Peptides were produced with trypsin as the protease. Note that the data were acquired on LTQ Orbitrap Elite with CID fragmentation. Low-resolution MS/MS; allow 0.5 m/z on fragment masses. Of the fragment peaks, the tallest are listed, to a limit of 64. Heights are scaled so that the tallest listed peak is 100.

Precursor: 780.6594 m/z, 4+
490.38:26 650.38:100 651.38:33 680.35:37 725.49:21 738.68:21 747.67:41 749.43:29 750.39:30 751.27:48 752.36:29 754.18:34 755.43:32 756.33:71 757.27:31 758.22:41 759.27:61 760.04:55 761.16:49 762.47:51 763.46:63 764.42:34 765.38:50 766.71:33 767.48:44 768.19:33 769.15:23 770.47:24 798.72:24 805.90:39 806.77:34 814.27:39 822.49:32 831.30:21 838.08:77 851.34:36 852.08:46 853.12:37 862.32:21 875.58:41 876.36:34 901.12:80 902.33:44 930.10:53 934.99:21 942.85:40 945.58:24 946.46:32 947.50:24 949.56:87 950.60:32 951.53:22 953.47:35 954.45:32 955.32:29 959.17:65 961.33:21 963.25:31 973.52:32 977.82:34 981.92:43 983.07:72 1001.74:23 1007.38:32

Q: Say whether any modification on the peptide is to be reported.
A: No, nothing to report.

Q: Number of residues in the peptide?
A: It contains 31 residues.

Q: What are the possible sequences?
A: AAEELNKRDAYDVLIVGSGPAGAAAAIYSAR
Confidence in the match: 99%

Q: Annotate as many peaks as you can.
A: 680.35: y6+; 738.68: b13++; 751.27: y7+; 752.36: y7+ M+1; 756.33: b7+; 757.27: b7+ M+1; 766.71: y17++; 822.49: y8+; 901.12: b16++; 1001.74: b19++

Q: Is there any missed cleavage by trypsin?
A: No cut occurred after K7 and R8, so the count is 2.

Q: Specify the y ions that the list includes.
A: y6, y7, y8 and y17.

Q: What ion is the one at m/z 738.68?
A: That peak, m/z 738.68, is b13++: the first 13 residues (AAEELNKRDAYDV), charge 2+.